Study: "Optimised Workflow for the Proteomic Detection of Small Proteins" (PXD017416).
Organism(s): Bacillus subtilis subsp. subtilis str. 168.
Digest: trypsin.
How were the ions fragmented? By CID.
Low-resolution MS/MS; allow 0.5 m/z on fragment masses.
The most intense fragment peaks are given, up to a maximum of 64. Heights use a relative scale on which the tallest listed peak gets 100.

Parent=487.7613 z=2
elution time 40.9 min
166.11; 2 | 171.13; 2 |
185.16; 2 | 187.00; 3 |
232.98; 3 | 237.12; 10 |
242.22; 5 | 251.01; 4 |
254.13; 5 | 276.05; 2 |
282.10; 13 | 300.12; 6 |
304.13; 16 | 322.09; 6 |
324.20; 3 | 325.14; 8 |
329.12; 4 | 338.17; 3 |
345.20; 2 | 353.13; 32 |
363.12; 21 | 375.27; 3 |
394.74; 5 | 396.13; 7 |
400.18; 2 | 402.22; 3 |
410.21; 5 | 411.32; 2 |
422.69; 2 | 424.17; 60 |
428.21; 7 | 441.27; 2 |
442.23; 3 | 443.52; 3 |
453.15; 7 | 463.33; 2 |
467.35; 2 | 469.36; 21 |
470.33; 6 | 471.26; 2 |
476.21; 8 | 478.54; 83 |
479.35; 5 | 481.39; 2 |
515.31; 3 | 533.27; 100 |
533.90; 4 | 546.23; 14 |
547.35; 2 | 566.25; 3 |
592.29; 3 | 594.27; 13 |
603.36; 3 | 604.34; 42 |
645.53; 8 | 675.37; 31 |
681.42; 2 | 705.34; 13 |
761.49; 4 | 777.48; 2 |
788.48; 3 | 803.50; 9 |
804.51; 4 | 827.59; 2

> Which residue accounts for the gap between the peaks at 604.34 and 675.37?
Gap: 71.03 | Match: alanine (A) | Residue mass: 71.04

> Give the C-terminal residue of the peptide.
K = lysine.

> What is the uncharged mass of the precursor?
That works out to 973.508 Da: (m/z − 1.00728) × 2.

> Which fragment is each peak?
276.05 y2 +EK | 363.12 y3 +S | 476.21 y4 +L | 533.27 y5 +G | 604.34 y6 +A | 675.37 y7 +A | 788.48 y8 +I | 187.00 b2 +EG | 300.12 b3 +I | 442.23 b5 +AA | 345.20 y3-H2O | 515.31 y5-H2O | 282.10 b3-H2O | 353.13 b4-H2O | 424.17 b5-H2O | 594.27 b7-H2O | 681.42 b8-H2O | 478.54 precursor-H2O^2

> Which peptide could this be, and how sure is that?
EGIAAGLSEK
Estimated confidence: 99%

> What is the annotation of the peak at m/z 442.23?
The ion at m/z 442.23 is b5, corresponding to the first 5 residues (EGIAA), charge 1+.

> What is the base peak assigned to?
Identity of m/z 533.27: y5 - the last 5 residues (GLSEK), charge 1+.

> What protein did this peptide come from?
Aerobic glycerol-3-phosphate dehydrogenase (glpD, P18158), residues 434 to 443.